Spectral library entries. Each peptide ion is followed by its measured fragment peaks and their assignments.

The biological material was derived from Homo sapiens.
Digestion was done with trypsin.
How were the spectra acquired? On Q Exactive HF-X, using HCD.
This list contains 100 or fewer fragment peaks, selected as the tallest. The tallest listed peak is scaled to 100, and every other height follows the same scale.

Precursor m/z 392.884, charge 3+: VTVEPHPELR
84.045 / 7 <Imm-E-18>
84.081 / 20
86.097 / 100 <Imm-L/I>
87.056 / 4
88.040 / 3
101.072 / 5
102.055 / 7 <Imm-E>
104.053 / 8
104.071 / 6
110.072 / 14 <Imm-H>
112.087 / 6 <Imm-R-17>
116.071 / 22
120.081 / 19
127.087 / 4
128.107 / 12
129.102 / 20
130.086 / 8
136.076 / 22
147.113 / 18
149.023 / 53
154.096 / 6
155.081 / 9
155.118 / 6
157.109 / 3 <y1-18>
158.092 / 9 <y1-17>
159.092 / 3
166.060 / 9
167.033 / 10
169.133 / 3
172.108 / 10
173.128 / 66 <a2>
174.087 / 4
175.119 / 63 <y1>
182.092 / 7
183.113 / 8 <b2-18>
187.143 / 7
191.085 / 3
191.119 / 4
197.129 / 3
200.103 / 5
201.123 / 52 <b2>
202.082 / 4
204.133 / 4
207.124 / 6 <internal PH-28>
215.139 / 4
219.078 / 5
219.113 / 3
219.149 / 5
229.117 / 11 <internal VE>
235.118 / 28 <internal PH>
244.161 / 4
249.159 / 12
251.150 / 3
257.652 / 3 <y4^2>
260.106 / 3
277.154 / 4
279.134 / 3
283.142 / 4
288.204 / 10 <y2>
293.669 / 30
301.184 / 3
326.181 / 12 <y5^2>
341.217 / 3
343.206 / 4
359.135 / 3
368.204 / 3
371.238 / 4
374.708 / 28 <y6^2>
375.707 / 3
376.155 / 9
376.205 / 4
384.211 / 20
384.703 / 25
387.199 / 3
401.699 / 4
407.205 / 3
430.223 / 15 <y7-18^2>
458.236 / 5
470.309 / 8
475.274 / 3
487.781 / 11
488.764 / 4 <y8^2>
489.274 / 7
514.297 / 39 <y4>
523.783 / 3
532.298 / 6
539.288 / 6 <y9^2>
540.266 / 4
557.307 / 6
570.271 / 9
583.391 / 4
586.331 / 24
651.355 / 4 <y5>
655.289 / 3
670.328 / 6
671.320 / 7
672.331 / 8
748.408 / 27 <y6>
877.456 / 6 <y7>
878.447 / 3
Estimated confidence: 0.99

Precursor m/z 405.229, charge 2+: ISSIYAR
57.071 / 1
60.045 / 3 <Imm-S>
69.071 / 2
70.066 / 7
72.082 / 5
74.061 / 3
78.602 / 3
78.607 / 2
84.045 / 2
84.082 / 5
86.097 / 100 <Imm-L/I>
87.056 / 1
94.716 / 1
101.071 / 1
102.055 / 1
104.053 / 1
110.072 / 2
112.087 / 2 <Imm-R-17>
115.086 / 2
120.081 / 23
124.133 / 1
129.102 / 6
130.066 / 1
130.086 / 2
131.082 / 8
136.076 / 6 <Imm-Y>
143.118 / 1
147.113 / 3
155.118 / 3
157.133 / 3
158.092 / 2 <y1-17>
159.077 / 3
159.090 / 1
173.129 / 14 <a2>
175.119 / 11 <y1>
183.113 / 3 <b2-18>
191.118 / 1
201.124 / 6 <b2>
208.651 / 1
209.154 / 1
222.294 / 1
233.165 / 4
246.155 / 1 <y2>
261.157 / 1
270.147 / 3 <b3-18>
303.212 / 1
306.142 / 1
390.209 / 6
392.192 / 2 <y3-17>
409.219 / 7 <y3>
417.299 / 1
503.296 / 5
504.289 / 2
514.315 / 2
522.301 / 2 <y4>
548.301 / 1
570.857 / 2
609.236 / 1
609.336 / 14 <y5>
650.362 / 3
660.344 / 2
678.351 / 1 <y6-18>
696.243 / 1
696.369 / 15 <y6>
Estimated confidence: 0.99

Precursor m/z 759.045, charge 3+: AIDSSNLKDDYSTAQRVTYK
157.060 / 3
157.133 / 100 <a2>
159.091 / 4
170.092 / 5
175.119 / 13
185.128 / 34 <b2>
185.164 / 5
187.086 / 9
199.180 / 4
203.065 / 6 <internal DS>
213.159 / 10
221.600 / 4
229.117 / 5 <internal ID>
230.113 / 3
233.126 / 5
246.093 / 4
246.123 / 26
270.109 / 4
272.086 / 4
272.171 / 23
274.118 / 19
300.153 / 11 <b3>
310.174 / 8 <y2>
387.186 / 4 <b4>
389.141 / 7
411.221 / 5 <y3>
420.060 / 4
432.243 / 6
485.280 / 4 <internal QRVT>
517.221 / 4
537.779 / 4
543.798 / 10
558.281 / 7
608.813 / 10 <y10^2>
644.828 / 8
656.329 / 5
656.830 / 7
659.329 / 13
666.326 / 3 <y11^2>
667.416 / 7
694.324 / 4
697.668 / 23 <y18^3>
701.336 / 4 <b7>
704.367 / 5
723.838 / 7 <y12^2>
735.354 / 8 <y19^3>
737.678 / 3
747.024 / 4
749.828 / 4
750.326 / 4
753.032 / 9 <precursor-18^3>
777.400 / 4
787.890 / 14 <y13^2>
788.379 / 8
794.430 / 5 <y6>
811.911 / 11
812.411 / 23 <b8-17>
813.404 / 4
844.425 / 9 <y14^2>
855.420 / 5
855.922 / 13
865.478 / 7 <y7>
892.408 / 4
892.931 / 3 <y15-17^2>
898.931 / 5
899.444 / 15
899.931 / 8
901.444 / 9 <y15^2>
929.456 / 4
942.450 / 9
942.957 / 19
944.963 / 10 <y16^2>
945.480 / 10
966.528 / 4 <y8>
974.965 / 4 <b18-17^2>
979.967 / 5 <y17-17^2>
981.942 / 3
988.489 / 18 <y17^2>
991.470 / 5
991.956 / 4
999.966 / 8
1000.472 / 44
1002.455 / 4
1028.486 / 3
1036.987 / 8 <y18-18^2>
1037.482 / 17 <y18-17^2>
1046.001 / 56 <y18^2>
1053.562 / 4 <y9>
1059.487 / 6 <b10>
1074.545 / 22
1075.562 / 12
1086.580 / 12
1216.613 / 4 <y10>
1288.639 / 4
1332.649 / 3
1446.679 / 5 <y12>
1860.377 / 4
1861.434 / 4
1862.032 / 4
2028.900 / 4
Estimated confidence: 0.99

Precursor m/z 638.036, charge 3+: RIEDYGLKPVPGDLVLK
136.075 / 29 <Imm-Y>
143.117 / 10 <internal GL-28>
146.063 / 5
147.113 / 35 <y1>
169.097 / 4
169.133 / 46 <internal PV-28>
171.113 / 6 <internal GL>
173.128 / 6
174.059 / 9
175.119 / 18
183.113 / 4
183.149 / 6
185.164 / 6 <internal LV-28>
186.123 / 4
197.128 / 24 <internal PV>
198.308 / 5
199.180 / 7
201.123 / 16
204.134 / 10
207.112 / 5
213.160 / 5 <internal LV>
215.138 / 9 <internal IE-28>
217.134 / 17
227.101 / 5
227.174 / 5
228.133 / 5
242.186 / 12 <y2-18>
243.107 / 9
243.133 / 4 <internal IE>
244.165 / 6
245.128 / 6
260.197 / 30 <y2>
265.118 / 13
270.108 / 19 <internal PGD>
288.203 / 41
293.113 / 20
302.116 / 7
325.221 / 7 <internal KPV>
332.228 / 5
355.196 / 5
369.723 / 5
371.230 / 13 <y7^2>
383.193 / 15 <internal PGDL>
390.197 / 4
399.234 / 6 <b3>
406.195 / 6
416.157 / 10
454.265 / 6
469.289 / 5 <y9^2>
472.349 / 10 <y4>
482.261 / 20 <internal PGDLV>
485.281 / 8
514.262 / 43 <b4>
530.255 / 4
533.336 / 6 <y10^2>
536.791 / 14 <b9^2>
542.309 / 4
542.811 / 7
584.649 / 4
586.324 / 13 <b10^2>
590.661 / 15
590.996 / 20
595.339 / 8 <internal PGDLVL>
598.837 / 5
608.934 / 4
628.312 / 4
628.634 / 5
655.373 / 6
677.321 / 7 <b5>
678.371 / 7
699.919 / 13 <y13^2>
720.880 / 22 <b13^2>
721.872 / 6
734.346 / 31 <b6>
741.448 / 100 <y7>
754.400 / 4
756.419 / 6
759.462 / 8
760.474 / 11
763.421 / 26
776.396 / 5
777.415 / 17 <b14^2>
791.454 / 6
819.435 / 39 <a7>
826.946 / 8 <b15^2>
836.956 / 19
840.506 / 7
847.429 / 96 <b7>
864.453 / 18
869.496 / 6 <y16-18^2>
880.375 / 4
885.482 / 9
886.466 / 6
937.363 / 4
937.571 / 73 <y9>
973.579 / 8
975.526 / 40 <b8>
982.592 / 5
1171.635 / 4 <b10>
1817.049 / 8
Estimated confidence: 0.99

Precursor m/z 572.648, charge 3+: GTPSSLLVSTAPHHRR
120.081 / 25
129.102 / 38
130.086 / 15
131.081 / 15 <a2>
136.076 / 6
147.113 / 31
157.097 / 11
159.076 / 13 <b2>
167.080 / 3
175.119 / 22 <y1>
185.092 / 13
200.102 / 3
201.123 / 3
202.082 / 19
221.214 / 5
227.175 / 4
234.144 / 4
234.481 / 2
244.091 / 4
244.164 / 10
246.155 / 3
248.159 / 5
251.102 / 4
254.111 / 5
258.145 / 4
272.126 / 5
276.171 / 8
279.097 / 18
294.180 / 100
300.159 / 2
301.149 / 4
329.677 / 7
347.227 / 3
359.687 / 3
361.241 / 3
367.197 / 3
385.207 / 3 <internal PSSL>
386.215 / 4
390.195 / 3
400.217 / 3
409.207 / 9
414.718 / 2
415.207 / 5
420.011 / 2
423.724 / 2
452.926 / 2
459.236 / 4
473.270 / 5
481.260 / 8 <y8^2>
498.291 / 2 <internal PSSLL>
501.228 / 3
507.268 / 2
508.250 / 57
519.238 / 5
519.957 / 32 <y14^3>
530.217 / 2
530.791 / 19 <y9^2>
554.260 / 8
555.254 / 5
565.294 / 5
566.644 / 7 <precursor-18^3>
566.974 / 9 <precursor-17^3>
574.265 / 3
578.816 / 3 <y10-17^2>
587.334 / 20 <y10^2>
588.328 / 5
602.395 / 4
643.878 / 9 <y11^2>
647.332 / 6
678.381 / 3 <y12-18^2>
678.877 / 3 <y12-17^2>
685.368 / 2 <y5-17>
686.346 / 23
687.387 / 37 <y12^2>
688.853 / 5
701.349 / 2
717.421 / 9
718.374 / 11
721.895 / 4 <y13-18^2>
727.331 / 3
730.905 / 49 <y13^2>
732.397 / 3
735.900 / 4
736.392 / 3
737.384 / 4
738.379 / 4
770.421 / 3 <y14-18^2>
770.914 / 5 <y14-17^2>
771.412 / 5 <b15^2>
779.431 / 46 <y14^2>
799.424 / 11
829.403 / 5
846.456 / 17
847.424 / 2
870.465 / 8
901.477 / 6
917.459 / 7
945.531 / 6
998.523 / 4
1069.557 / 3
Estimated confidence: 0.99

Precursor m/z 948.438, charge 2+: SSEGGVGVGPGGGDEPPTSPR
140.581 / 2
140.610 / 2
143.681 / 2
172.628 / 2
175.070 / 3 <b2>
175.118 / 5 <y1>
198.304 / 2
214.117 / 4 <internal GGV>
221.891 / 4
221.915 / 4
226.013 / 2
244.093 / 2 <internal EGG>
256.128 / 2
258.971 / 2
271.139 / 4 <internal GGVG>
272.172 / 23 <y2>
286.101 / 4 <b3-18>
300.313 / 2
300.783 / 2
301.147 / 3
313.185 / 2 <internal GVGV>
315.166 / 3
325.148 / 3
342.212 / 5
343.163 / 3
352.463 / 3
358.159 / 5
359.203 / 10 <y3>
365.111 / 2
367.156 / 2
370.206 / 4
370.590 / 4
384.145 / 3
399.235 / 3
400.144 / 9 <b5-18>
412.180 / 4
415.180 / 4
418.159 / 10 <b5>
419.417 / 3
426.190 / 2
430.193 / 3
458.190 / 3
469.206 / 3
472.201 / 8
481.202 / 7
489.229 / 13 <a6>
499.212 / 9 <b6-18>
517.224 / 9 <b6>
528.241 / 3
538.222 / 9
539.211 / 3
546.249 / 5 <a7>
556.234 / 14 <b7-18>
557.305 / 6 <y5>
568.267 / 3
570.211 / 3
571.269 / 5
574.244 / 12 <b7>
583.773 / 10 <y12^2>
612.285 / 18 <y13^2>
625.987 / 2
627.306 / 3
637.296 / 7
645.318 / 10 <a8>
654.356 / 63 <y6>
655.345 / 14
673.308 / 9 <b8>
690.324 / 5 <y15^2>
694.315 / 3
702.341 / 3 <a9>
712.316 / 6 <b9-18>
726.300 / 3
730.334 / 4 <b9>
739.869 / 2 <y16^2>
765.380 / 3 <y7-18>
783.395 / 19 <y7>
793.054 / 2
797.378 / 3
898.419 / 3 <y8>
939.434 / 10 <precursor-18^2>
939.923 / 7 <precursor-17^2>
944.424 / 2
955.439 / 6 <y9>
956.454 / 3
1012.459 / 8 <y10>
1035.656 / 3
1037.492 / 3
1069.484 / 8 <y11>
1166.541 / 44 <y12>
1205.549 / 4 <y13-18>
1206.536 / 3 <y13-17>
1223.559 / 100 <y13>
1242.525 / 2 <b15>
1322.621 / 11 <y14>
1344.599 / 2
1379.304 / 3
1379.651 / 42 <y15>
1479.706 / 2
1832.358 / 3
1832.978 / 13
Estimated confidence: 0.99